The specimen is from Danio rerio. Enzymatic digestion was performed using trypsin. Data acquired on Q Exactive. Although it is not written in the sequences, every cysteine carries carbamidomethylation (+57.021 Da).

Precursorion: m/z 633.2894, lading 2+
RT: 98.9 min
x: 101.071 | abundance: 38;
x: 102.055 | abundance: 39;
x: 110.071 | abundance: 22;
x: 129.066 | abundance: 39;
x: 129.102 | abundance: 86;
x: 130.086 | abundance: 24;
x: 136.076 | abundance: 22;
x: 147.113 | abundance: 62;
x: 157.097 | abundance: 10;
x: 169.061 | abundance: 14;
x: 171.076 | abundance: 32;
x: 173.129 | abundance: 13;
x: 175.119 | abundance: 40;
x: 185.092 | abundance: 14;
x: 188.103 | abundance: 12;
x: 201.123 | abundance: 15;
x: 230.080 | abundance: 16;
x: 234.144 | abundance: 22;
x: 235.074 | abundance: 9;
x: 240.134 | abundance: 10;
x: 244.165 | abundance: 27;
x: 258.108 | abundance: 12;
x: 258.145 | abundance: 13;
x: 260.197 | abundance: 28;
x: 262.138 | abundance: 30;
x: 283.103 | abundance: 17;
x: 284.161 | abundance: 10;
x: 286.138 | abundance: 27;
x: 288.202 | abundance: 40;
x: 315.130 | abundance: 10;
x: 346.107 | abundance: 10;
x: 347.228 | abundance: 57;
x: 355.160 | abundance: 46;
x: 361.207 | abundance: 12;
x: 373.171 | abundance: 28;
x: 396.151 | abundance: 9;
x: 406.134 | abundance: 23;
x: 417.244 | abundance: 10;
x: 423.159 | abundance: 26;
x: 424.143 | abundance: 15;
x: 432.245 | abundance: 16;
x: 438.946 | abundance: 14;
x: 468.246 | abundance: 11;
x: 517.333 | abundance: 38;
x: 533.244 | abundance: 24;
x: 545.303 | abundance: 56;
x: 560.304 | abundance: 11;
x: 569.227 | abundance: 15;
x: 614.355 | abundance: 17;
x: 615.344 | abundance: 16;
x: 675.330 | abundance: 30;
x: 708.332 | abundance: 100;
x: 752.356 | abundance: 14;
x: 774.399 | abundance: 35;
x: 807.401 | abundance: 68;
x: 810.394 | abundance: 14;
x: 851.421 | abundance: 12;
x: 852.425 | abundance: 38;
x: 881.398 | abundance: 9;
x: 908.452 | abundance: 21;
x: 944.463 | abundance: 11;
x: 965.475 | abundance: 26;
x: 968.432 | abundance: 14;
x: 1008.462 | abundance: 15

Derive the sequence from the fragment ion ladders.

The precursor m/z of 633.2894 at charge 2+ translates to a neutral mass of 1264.564 Da.

y series read C-terminus first; origin at water plus a proton (19.018):
y1 147.113: +128.095 = K
y2 262.138: +115.025 = D
y3 361.207: +99.069 = V
y4 432.245: +71.038 = A
y5 560.304: +128.059 = Q
y6 675.330: +115.026 = D
y7 774.399: +99.069 = V
y9 1008.462: +234.063 = possibly M(+15.99) + S (order not shown)
From the last y ion to the whole peptide (MH+): 257.11 = possibly A + W, or E + Q (order not shown)

b ions read from the N-terminal end; the starting point is a proton (1.007):
b ion 129.066: +128.059 = possibly Q, or A + G (order not shown)
b ion 258.108: +129.042 = E

The steps fix [128.059]E[234.063]VDQAVDK, where a mass stands for residues that they leave open.

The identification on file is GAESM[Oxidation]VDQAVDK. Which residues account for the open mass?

GA accounts for the 128.059 gap (calc. 128.059).
SM[Oxidation] accounts for the 234.063 gap (calc. 234.067).
Whole peptide: calculated 1264.561 Da, measured 1264.564.

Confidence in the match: 0.99
Explained peaks: 147.113: y1, 262.138: y2, 361.207: y3, 432.245: y4, 560.304: y5, 675.330: y6, 774.399: y7, 1008.462: y9, 129.066: b2, 258.108: b3, 129.102: y1-H2O, 130.086: y1-NH3, 944.463: y9-CH4SO, 101.071: a2, 286.138: int(AVD), 315.130: int(DQA), 102.055: Imm-E